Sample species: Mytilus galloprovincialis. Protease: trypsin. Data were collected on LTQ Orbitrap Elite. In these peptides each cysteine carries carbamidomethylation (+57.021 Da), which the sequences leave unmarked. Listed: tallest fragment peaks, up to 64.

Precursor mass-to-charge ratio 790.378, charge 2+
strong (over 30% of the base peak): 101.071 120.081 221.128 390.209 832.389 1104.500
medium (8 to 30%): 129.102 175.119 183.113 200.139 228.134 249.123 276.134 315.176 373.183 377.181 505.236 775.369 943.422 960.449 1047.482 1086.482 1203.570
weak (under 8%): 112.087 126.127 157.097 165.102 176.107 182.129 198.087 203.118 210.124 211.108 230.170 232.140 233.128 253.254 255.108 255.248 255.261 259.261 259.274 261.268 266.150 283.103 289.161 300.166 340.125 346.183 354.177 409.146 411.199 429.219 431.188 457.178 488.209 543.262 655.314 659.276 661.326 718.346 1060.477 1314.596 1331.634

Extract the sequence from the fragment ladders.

Precursor at m/z 790.378 and 2+, hence neutral mass 1578.741 Da.

y-ion ladder, read starting at the C-terminus, from H2O plus a proton (19.018):
y1 175.119: +156.101 = R
y2 232.140: +57.021 = G
y3 289.161: +57.021 = G
y4 390.209: +101.048 = T
y5 505.236: +115.027 = D
y ion 661.326: +156.090 = a gap, perhaps R, or G + V
y ion 718.346: +57.020 = G
y ion 775.369: +57.023 = G
y ion 832.389: +57.020 = G
y ion 960.449: +128.060 = Q
y ion 1047.482: +87.033 = S
y ion 1104.500: +57.018 = G
y ion 1203.570: +99.070 = V
y ion 1331.634: +128.064 = Q
Last y ion to whole peptide (MH+): 248.11 = a gap, perhaps F + T

b series, reading in from the N-terminus, initial value a proton (1.007):
b2 249.123: +248.116 = a gap, perhaps F + T
b3 377.181: +128.058 = Q

Partial sequence: <248.116>QVGSQGGG<156.090>DTGGR.

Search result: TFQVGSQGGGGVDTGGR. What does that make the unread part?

248.116 Da is TF, whose residues add up to 248.116.
156.090 Da is GV, whose residues add up to 156.090.
Its calculated mass is 1578.739 Da, and the precursor gives 1578.741.

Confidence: 99%
Annotation: immonium Q (101.071), immonium R-NH3 (112.087), immonium F (120.081), int(VG-CO) (129.102), int(VG) (157.097), y1 (175.119), int(QV-CO) (200.139), a2 (221.128), int(QV) (228.134), y2 (232.140), b2 (249.123), int(FQ) (276.134), y3 (289.161), y4-NH3 (373.183), b3 (377.181), y4 (390.209), y5-NH3 (488.209), y5 (505.236), y7 (661.326), y8 (718.346), y9 (775.369), y10 (832.389), y11-NH3 (943.422), y11 (960.449), y12 (1047.482), y13-H2O (1086.482), y13 (1104.500), y14 (1203.570), y15-NH3 (1314.596), y15 (1331.634)